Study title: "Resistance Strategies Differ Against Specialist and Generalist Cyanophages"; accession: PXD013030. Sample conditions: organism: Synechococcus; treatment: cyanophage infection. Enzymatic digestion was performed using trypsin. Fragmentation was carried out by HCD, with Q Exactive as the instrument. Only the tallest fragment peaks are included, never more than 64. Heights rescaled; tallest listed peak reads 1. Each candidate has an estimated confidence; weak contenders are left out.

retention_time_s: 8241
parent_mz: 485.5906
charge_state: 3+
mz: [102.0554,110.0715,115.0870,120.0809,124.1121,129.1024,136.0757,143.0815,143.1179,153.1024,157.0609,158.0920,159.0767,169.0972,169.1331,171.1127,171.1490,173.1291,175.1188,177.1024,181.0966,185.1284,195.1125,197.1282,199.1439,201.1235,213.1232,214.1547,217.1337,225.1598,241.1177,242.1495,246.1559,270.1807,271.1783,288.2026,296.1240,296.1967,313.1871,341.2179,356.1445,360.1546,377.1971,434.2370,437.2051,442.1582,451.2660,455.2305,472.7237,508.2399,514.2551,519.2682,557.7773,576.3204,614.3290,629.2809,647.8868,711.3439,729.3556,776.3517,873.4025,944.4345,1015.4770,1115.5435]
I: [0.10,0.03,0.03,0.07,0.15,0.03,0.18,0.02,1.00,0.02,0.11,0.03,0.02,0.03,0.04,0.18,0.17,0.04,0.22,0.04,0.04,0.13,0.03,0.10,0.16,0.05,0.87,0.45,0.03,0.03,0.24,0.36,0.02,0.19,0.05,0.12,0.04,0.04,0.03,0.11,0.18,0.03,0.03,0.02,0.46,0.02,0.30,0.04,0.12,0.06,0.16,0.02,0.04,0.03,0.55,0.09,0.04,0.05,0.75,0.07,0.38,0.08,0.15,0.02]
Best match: [+57.0215]-LAVVAAPFDHMAR (confidence 0.80)
Precursor neutral mass: 1453.750 Da
Peak assignments: 110.0715 imm(H), 115.0870 int AA-28, 120.0809 imm(F), 143.0815 int AA, 143.1179 a1, 158.0920 y1-17, 169.0972 int AP, 171.1127 b1, 171.1490 int VV-28, 175.1188 y1, 199.1439 int VV, 214.1547 a2, 242.1495 b2, 246.1559 y2, 270.1807 int AVV, 341.2179 b3, 360.1546 int PFD, 377.1971 y3, 437.2051 y7^2+, 472.7237 y8^2+, 508.2399 y9^2+, 514.2551 y4, 557.7773 y10^2+, 629.2809 y5, 776.3517 y6, 873.4025 y7, 944.4345 y8, 1015.4770 y9